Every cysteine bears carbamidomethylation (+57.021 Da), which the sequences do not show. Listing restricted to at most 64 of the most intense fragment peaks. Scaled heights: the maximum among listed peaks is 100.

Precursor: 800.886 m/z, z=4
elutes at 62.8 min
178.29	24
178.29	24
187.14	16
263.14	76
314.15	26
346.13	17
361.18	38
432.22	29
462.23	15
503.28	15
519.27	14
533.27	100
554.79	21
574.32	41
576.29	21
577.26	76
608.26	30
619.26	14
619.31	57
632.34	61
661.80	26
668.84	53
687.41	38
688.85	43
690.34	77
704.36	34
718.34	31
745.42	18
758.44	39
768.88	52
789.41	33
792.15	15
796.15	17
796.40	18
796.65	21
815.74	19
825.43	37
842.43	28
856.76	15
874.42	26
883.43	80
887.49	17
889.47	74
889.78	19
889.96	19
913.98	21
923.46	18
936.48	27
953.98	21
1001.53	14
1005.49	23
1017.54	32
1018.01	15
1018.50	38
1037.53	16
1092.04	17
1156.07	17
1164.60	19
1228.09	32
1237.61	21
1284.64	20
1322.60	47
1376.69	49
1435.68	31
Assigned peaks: 462.23 = y4, 577.26 = y5, 690.34 = y6, 789.41 = y7, 936.48 = y8, 1037.53 = y9, 519.27 = y9++, 883.43 = y16++, 842.43 = b7, 1005.49 = b8, 1322.60 = b11, 661.80 = b11++, 1435.68 = b12, 718.34 = b12++, 874.42 = y16-H2O++
Top candidate: DIKEQEVYMGEIPLMTDNGTFVIN(deam)GTER - good
Calculated monoisotopic mass: 3199.5053 Da; Cleavages seen: 10 of 27; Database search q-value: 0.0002; Protein's organism: Escherichia coli; Observed mass: 3199.515 Da; Stretches of unproven order: D1-V7, M9-E11, P13-G19, G25-R28

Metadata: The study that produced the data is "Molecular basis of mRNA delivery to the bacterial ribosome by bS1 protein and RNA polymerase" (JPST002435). Source organism: Escherichia coli. Sample conditions: fraction: peptide SEC fraction 6. The sample was digested using trypsin. Peptides were fragmented with HCD and the spectra were recorded on Orbitrap Fusion Lumos.